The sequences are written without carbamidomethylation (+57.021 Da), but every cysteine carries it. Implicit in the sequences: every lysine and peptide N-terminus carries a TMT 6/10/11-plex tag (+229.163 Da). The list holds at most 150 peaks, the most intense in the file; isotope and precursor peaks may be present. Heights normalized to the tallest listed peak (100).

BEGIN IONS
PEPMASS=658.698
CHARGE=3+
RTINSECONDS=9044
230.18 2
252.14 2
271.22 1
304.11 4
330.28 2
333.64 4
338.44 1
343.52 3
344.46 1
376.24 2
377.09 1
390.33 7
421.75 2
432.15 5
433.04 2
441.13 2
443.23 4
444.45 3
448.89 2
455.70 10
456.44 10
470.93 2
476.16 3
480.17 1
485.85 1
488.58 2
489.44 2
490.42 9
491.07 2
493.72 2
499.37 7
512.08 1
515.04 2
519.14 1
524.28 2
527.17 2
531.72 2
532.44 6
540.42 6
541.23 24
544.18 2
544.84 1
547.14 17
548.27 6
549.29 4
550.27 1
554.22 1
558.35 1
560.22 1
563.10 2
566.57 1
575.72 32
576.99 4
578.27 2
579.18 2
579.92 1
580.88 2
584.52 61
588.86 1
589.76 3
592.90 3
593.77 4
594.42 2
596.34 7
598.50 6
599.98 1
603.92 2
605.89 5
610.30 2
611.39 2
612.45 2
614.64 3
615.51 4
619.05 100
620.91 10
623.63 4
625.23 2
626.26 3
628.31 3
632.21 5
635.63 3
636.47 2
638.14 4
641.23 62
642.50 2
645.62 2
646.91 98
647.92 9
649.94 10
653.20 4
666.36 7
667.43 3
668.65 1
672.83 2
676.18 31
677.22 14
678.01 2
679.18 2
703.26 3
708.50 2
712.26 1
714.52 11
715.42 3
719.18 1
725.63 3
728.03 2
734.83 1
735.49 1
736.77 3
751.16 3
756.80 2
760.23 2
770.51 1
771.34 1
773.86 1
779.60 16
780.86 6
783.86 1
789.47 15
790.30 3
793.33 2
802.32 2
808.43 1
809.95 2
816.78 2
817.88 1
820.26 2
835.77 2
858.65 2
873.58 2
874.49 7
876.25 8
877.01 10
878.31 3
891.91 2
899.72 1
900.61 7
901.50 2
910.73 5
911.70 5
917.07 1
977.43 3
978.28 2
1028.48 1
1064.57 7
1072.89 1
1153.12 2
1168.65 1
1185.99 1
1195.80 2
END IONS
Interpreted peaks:
mz,ion
304.11,y2+
432.15,y3+
433.04,y3+ isotope
455.70,b6++
456.44,b2+
490.42,b7-H2O++
541.23,b8-H2O++ or b8-NH3++
547.14,y4+
548.27,y4+ isotope
584.52,b9-H2O++
641.23,b10-H2O++
649.94,b10++
666.36,b4+
667.43,b4+ isotope
676.18,y5+
677.22,y5+ isotope
714.52,b11++
779.60,b5+
789.47,y6+
790.30,y6+ isotope
876.25,y7+
977.43,y8+
1064.57,y9+
Ranking: {"ILPLLMSTSLEDQER": 0.99}
PTMs: only the fixed ones
Elemental formula: C83[13C]4H149N20[15N]O28S
Calculated monoisotopic mass: 1973.0706 Da
Cleavages seen: 11 of 14
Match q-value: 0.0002
From protein: Splicing factor 3B subunit 1 (PAPYR_8984, A0ABQ8UEZ7)
Organism: Paratrimastix pyriformis
Precursor neutral mass: 1973.072 Da
Residues whose order the peaks leave open: I1-L2, P3-L4, E14-R15

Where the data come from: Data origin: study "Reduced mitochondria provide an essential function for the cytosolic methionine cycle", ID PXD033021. Taxon: Paratrimastix pyriformis. The digest was prepared with trypsin. Instrument and fragmentation method: Orbitrap Fusion, CID. MS2 resolution: low (0.5 m/z tolerance).